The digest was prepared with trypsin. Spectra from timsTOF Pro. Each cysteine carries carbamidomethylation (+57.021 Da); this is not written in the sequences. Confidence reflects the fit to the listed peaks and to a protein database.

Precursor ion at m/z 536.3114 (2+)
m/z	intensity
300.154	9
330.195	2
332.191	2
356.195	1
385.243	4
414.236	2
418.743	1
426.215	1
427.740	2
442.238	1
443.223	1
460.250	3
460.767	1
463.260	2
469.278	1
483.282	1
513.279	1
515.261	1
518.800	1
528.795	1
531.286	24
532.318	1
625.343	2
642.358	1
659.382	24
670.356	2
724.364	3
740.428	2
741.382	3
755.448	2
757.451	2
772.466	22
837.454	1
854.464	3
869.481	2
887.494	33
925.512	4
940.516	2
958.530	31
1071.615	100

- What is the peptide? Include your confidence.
  LADLKAQNAK (99%)

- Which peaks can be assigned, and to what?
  {"332.191": "y3", "460.250": "y4", "531.286": "y5", "659.382": "y6", "330.195": "y6^2", "772.466": "y7", "887.494": "y8", "958.530": "y9", "300.154": "b3", "740.428": "b7", "854.464": "b8", "427.740": "b8^2", "925.512": "b9", "463.260": "b9^2", "442.238": "y4-H2O", "443.223": "y4-NH3", "642.358": "y6-NH3", "755.448": "y7-NH3", "869.481": "y8-H2O", "940.516": "y9-H2O", "837.454": "b8-NH3", "1071.615": "parent"}

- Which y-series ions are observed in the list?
  y3, y4, y5, y6, y7, y8 and y9.